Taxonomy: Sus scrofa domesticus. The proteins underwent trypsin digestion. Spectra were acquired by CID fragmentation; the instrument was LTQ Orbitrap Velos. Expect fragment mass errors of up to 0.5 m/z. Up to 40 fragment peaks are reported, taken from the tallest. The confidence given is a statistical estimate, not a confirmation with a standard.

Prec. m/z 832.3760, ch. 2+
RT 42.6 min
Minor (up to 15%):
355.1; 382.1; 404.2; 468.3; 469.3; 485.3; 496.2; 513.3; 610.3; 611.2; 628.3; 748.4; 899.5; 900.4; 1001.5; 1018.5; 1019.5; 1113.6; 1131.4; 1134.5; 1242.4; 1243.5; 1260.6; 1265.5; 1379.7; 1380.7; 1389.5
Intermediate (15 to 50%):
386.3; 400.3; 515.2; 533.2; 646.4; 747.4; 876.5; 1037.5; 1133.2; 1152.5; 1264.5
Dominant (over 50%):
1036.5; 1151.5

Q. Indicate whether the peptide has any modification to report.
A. Yes, it bears carbamidomethylation on C7.

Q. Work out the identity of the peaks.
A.
404.2	y3
533.2	y4
646.4	y5
747.4	y6
876.5	y7
1036.5	y8
1151.5	y9
1264.5	y10
1379.7	y11
400.3	b4
513.3	b5
628.3	b6
1018.5	b9
1131.4	b10
1260.6	b11
1389.5	b12
386.3	y3-18
515.2	y4-18
1134.5	y9-17
382.1	b4-18
496.2	b5-17
610.3	b6-18
899.5	b8-18
900.4	b8-17
1001.5	b9-17
1113.6	b10-18
1242.4	b11-18
1243.5	b11-17
485.3	a5
748.4	y6 13C
1037.5	y8 13C
1152.5	y9 13C
1265.5	y10 13C
1380.7	y11 13C

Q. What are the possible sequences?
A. LGNDLDC[Carbamidomethyl]ETLEEQK
How sure: 0.99

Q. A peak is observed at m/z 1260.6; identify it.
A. The ion b11 gives the peak at m/z 1260.6; it corresponds to the first 11 residues (LGNDLDCETLE), charge 1+.

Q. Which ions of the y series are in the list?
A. y3, y4, y5, y6, y7, y8, y9, y10 and y11.

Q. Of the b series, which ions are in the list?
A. b4, b5, b6, b9, b10, b11 and b12.